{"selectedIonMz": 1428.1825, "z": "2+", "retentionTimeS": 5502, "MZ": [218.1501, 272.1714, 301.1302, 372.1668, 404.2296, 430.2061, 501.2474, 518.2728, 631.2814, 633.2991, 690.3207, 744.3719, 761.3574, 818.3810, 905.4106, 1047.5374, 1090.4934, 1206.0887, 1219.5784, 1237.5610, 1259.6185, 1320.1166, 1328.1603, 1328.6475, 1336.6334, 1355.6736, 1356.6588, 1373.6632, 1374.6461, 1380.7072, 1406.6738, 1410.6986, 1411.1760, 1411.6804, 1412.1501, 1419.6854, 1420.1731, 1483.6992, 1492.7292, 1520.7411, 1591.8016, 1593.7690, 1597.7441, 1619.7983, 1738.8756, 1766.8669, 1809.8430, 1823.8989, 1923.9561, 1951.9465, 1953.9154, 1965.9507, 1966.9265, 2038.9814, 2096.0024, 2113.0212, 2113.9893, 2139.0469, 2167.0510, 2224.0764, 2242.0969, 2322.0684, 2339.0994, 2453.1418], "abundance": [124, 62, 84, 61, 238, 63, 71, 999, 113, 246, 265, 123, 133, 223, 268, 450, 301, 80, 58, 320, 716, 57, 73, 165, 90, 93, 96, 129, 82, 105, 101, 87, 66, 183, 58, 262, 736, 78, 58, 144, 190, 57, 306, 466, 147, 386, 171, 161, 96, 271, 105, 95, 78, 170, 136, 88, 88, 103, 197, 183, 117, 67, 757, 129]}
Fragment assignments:
| m/z | ion |
|---|---|
| 218.15 | y2 |
| 404.23 | y3 |
| 518.27 | y4 |
| 631.28 | b6 |
| 744.37 | b7 |
| 1047.54 | b9 |
| 1259.62 | b11 |
| 1373.66 | b12 |
| 1520.74 | b13 |
| 1619.80 | b14 |
| 1766.87 | b15 |
| 1823.90 | b16 |
| 1951.95 | b17 |
| 2038.98 | b18 |
| 2096.00 | b19 |
| 2167.05 | b20 |
| 2224.08 | b21 |
| 501.25 | y4-17 |
| 1492.73 | a13 |
| 1591.80 | a14 |
| 1738.88 | a15 |
| 1923.96 | a17 |
| 2139.05 | a20 |
| 1419.69 | prec-17^2 |
| 301.13 | internal NW |
| 372.17 | internal NWA |
| 430.21 | internal PFGQ |
Possible sequences:
#1 (+57.02)-SGPFGQIFRPDNFVFGQSGAGNNWAK - tentative
Neutral mass: 2854.350 Da

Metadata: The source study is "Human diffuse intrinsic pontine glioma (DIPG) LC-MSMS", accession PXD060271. Species: Homo sapiens. For digestion, trypsin was used. The peptide ions were fragmented by HCD; the mass spectrometer was Q Exactive HF.